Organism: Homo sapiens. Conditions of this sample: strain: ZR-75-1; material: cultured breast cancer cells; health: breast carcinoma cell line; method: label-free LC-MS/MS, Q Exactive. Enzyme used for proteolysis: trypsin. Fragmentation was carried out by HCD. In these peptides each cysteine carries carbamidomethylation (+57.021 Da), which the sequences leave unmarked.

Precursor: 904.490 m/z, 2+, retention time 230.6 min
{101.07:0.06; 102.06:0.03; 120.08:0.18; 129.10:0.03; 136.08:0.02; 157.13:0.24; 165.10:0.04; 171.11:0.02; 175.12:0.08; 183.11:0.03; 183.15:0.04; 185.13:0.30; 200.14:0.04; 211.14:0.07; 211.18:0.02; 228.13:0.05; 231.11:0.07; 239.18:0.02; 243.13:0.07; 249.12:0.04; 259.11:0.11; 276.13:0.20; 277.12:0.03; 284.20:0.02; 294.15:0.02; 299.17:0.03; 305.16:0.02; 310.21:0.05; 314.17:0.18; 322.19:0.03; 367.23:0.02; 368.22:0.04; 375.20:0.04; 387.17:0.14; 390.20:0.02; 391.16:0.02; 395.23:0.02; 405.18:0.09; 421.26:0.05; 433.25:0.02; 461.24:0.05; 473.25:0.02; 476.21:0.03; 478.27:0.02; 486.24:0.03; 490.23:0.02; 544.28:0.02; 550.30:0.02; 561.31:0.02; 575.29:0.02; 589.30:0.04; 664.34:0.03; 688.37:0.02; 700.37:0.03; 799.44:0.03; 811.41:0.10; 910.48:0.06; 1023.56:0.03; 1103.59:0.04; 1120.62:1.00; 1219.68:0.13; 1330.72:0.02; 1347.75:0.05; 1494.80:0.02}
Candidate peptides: {"ALEFQVPLVFNEVFR": "99%"}
Protein match: Protein WWC3 (WWC3, Q9ULE0) | Location: 783-797 | Organism: Homo sapiens | Observed mass: 1806.965 Da
Labelled peaks: 101.07 imm(Q) | 102.06 imm(E) | 120.08 imm(F) | 157.13 a2 | 175.12 y1 | 183.15 int PL-CO | 185.13 b2 | 200.14 int QV-CO | 211.14 int PL | 228.13 int QV | 243.13 int LE | 249.12 int EF-CO | 259.11 int EF-H2O | 276.13 int FQ | 277.12 int EF | 305.16 y2-NH3 | 310.21 int VPL | 314.17 b3 | 322.19 y2 | 375.20 int FQV | 387.17 int EFQ-H2O | 390.20 int LEF | 391.16 int FNE | 405.18 int EFQ | 421.26 y3 | 433.25 a4 | 461.24 b4 | 490.23 int VFNE | 550.30 y4 | 589.30 b5 | 664.34 y5 | 688.37 b6 | 700.37 int PLVFNE | 811.41 y6 | 910.48 y7 | 1023.56 y8 | 1103.59 y9-NH3 | 1120.62 y9 | 1219.68 y10 | 1330.72 y11-NH3 | 1347.75 y11 | 1494.80 y12